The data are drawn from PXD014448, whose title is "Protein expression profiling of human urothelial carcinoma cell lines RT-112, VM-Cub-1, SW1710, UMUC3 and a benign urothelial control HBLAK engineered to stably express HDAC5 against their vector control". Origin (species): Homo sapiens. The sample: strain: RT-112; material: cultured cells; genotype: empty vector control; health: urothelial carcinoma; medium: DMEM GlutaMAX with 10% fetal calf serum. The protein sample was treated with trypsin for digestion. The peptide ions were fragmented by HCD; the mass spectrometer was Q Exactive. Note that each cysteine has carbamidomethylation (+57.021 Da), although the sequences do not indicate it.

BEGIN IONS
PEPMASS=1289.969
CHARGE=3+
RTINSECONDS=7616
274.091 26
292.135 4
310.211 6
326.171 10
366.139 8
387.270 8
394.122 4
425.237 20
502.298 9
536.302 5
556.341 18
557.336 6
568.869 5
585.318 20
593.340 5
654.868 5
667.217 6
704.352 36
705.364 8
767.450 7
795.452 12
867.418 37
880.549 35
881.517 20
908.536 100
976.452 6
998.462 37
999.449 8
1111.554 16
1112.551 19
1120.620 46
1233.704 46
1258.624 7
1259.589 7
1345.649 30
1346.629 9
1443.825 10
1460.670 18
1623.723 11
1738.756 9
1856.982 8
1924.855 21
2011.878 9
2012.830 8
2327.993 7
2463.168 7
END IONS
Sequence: RPMSIPIIPDIPIVDAQSGEDYDSFLMYSDDVLR
P(correct): 99%
Calculated mass: 3866.8747 Da; Protein's organism: Homo sapiens; Neutral mass: 3866.885 Da
Assigned peaks: y3 (387.270) | y4 (502.298) | y6 (704.352) | y7 (867.418) | y8 (998.462) | y9 (1111.554) | y10 (1258.624) | y11 (1345.649) | y12 (1460.670) | y13 (1623.723) | y14 (1738.756) | y16 (1924.855) | y17 (2011.878) | b5 (585.318) | b7 (795.452) | b8 (908.536) | b10 (1120.620) | b11 (1233.704) | b13 (1443.825) | internal PIV (310.211) | internal IPD (326.171) | internal DYD (394.122) | internal PIVD (425.237) | y9 M+1 (1112.551)